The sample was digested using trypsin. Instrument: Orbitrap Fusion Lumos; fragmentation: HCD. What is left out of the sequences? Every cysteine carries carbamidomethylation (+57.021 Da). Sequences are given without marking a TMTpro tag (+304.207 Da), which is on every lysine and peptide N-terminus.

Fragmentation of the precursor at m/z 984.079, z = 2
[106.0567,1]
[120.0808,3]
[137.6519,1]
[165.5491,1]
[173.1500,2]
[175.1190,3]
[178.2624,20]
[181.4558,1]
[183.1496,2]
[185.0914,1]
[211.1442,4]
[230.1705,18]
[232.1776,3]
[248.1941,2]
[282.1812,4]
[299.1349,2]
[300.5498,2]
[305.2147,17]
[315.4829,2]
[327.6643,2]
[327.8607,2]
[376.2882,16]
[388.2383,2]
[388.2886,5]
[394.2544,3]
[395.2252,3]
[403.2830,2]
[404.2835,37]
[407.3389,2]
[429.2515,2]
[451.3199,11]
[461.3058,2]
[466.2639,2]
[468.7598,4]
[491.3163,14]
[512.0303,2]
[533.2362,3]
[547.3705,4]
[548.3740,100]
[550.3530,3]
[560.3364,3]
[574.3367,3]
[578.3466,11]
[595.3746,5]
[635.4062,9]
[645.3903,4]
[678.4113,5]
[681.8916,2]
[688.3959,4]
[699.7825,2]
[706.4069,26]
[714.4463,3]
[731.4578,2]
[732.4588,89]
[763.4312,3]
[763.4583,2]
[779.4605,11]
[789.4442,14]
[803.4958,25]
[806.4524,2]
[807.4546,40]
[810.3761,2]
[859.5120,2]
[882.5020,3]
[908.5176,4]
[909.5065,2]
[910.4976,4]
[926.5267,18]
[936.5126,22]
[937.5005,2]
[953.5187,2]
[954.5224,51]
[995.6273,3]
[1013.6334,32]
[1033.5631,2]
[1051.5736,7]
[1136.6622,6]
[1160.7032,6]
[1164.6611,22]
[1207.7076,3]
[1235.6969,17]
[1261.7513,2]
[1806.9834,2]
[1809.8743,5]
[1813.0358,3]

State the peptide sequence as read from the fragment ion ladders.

Precursor record: m/z 984.079 | charge 2+ | neutral mass 1966.143 Da.

y series, reading in from the C-terminus, initial value water plus a proton (19.018):
y1 451.3199: +432.3021 = K(+304.21)
y2 548.3740: +97.0541 = P
y3 635.4062: +87.0322 = S
y4 732.4588: +97.0526 = P
y5 803.4958: +71.0370 = A
y7 1013.6334: +210.1376 = tentatively L/I + P, order unknown
y8 1160.7032: +147.0698 = F
y9 1261.7513: +101.0481 = T
Delta mass, final y ion to intact peptide (MH+): 705.40 = a gap, not read here

We read the b series from the N-terminus, starting from a proton (1.007):
b1 404.2835: +403.2762 = V with the terminal +304.21
b2 491.3163: +87.0328 = S
b3 578.3466: +87.0303 = S
b4 706.4069: +128.0603 = Q
b5 807.4546: +101.0477 = T
b6 954.5224: +147.0678 = F
b7 1051.5736: +97.0512 = P
b8 1164.6611: +113.0875 = L/I
b9 1235.6969: +71.0358 = A

For the matched peptide, VSSQTFPLAPSPK, the calculated mass is 1966.138 Da. These steps cannot tell L from I.

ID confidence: almost certain
Annotated peaks: 548.3740 [y2], 732.4588 [y4], 954.5224 [b6], 807.4546 [b5], 404.2835 [b1], 1013.6334 [y7], 706.4069 [b4], 803.4958 [y5], 936.5126 [b6-H2O], 1164.6611 [b8], 926.5267 [a6], 1235.6969 [b9], 305.2147 [cleaved tag], 376.2882 [a1], 491.3163 [b2], 789.4442 [b5-H2O], 451.3199 [y1], 578.3466 [b3], 779.4605 [a5], 635.4062 [y3], 1051.5736 [b7], 1136.6622 [a8], 1160.7032 [y8], 678.4113 [a4], 688.3959 [b4-H2O], 282.1812 [PLA internal], 211.1442 [PL internal], 560.3364 [b3-H2O], 714.4463 [y4-H2O], 550.3530 [a3], 120.0808 [imm(F)], 1207.7076 [a9], 995.6273 [y7-H2O], 183.1496 [PL-CO internal], 1261.7513 [y9], 466.2639 [PLAPS internal], 1033.5631 [b7-H2O], 937.5005 [b6-NH3], 429.2515 [FPLA internal], 185.0914 [PS internal]